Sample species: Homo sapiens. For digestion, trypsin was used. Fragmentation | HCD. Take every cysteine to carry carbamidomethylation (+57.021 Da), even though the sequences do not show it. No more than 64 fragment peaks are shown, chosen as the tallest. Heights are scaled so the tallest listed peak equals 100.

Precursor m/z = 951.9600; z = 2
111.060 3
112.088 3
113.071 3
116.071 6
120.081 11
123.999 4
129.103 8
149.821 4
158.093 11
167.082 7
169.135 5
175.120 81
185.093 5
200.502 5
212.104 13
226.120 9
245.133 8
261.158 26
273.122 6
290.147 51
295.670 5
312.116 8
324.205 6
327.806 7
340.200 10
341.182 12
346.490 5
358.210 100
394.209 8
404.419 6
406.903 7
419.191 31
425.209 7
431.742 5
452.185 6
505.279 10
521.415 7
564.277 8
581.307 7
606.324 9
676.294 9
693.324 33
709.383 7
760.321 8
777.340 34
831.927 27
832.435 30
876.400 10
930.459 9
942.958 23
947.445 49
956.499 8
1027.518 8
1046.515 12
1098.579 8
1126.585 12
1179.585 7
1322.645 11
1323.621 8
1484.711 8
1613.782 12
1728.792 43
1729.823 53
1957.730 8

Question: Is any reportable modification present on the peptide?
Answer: Yes, report cyclisation to pyroglutamate on the N-terminus.

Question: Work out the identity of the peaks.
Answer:
ion	m/z
y1	175.120
y2	290.147
y3	419.191
y6	676.294
y7	777.340
y8	876.400
y9	947.445
y10	1046.515
y12	1322.645
y15(2+)	831.927
b3	312.116
b4	425.209
b5	581.307
b8	956.499
b9	1027.518
b10	1126.585
b15	1613.782
b16	1728.792
y1-NH3	158.093
y2-NH3	273.122
y7-NH3	760.321
b5-NH3	564.277
b6-NH3	693.324
precursor-H2O(2+)	942.958
Imm-R-NH3	112.088
Imm-F	120.081
y15(2+) M+1	832.435

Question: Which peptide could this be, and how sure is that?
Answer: (pyro)-QEALREFVAVTGAEEDR
Confidence in the match: 90%

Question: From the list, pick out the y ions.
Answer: y1, y2, y3, y6, y7, y8, y9, y10, y12 and y15.

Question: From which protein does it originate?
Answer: NSFL1 cofactor p47 (NSFL1C, Q9UNZ2), residues 6 to 22.

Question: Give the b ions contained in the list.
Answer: b3, b4, b5, b8, b9, b10, b15 and b16.

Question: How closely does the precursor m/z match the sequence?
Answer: Using the theoretical m/z of 951.9632, one obtains an error of -3.4 ppm.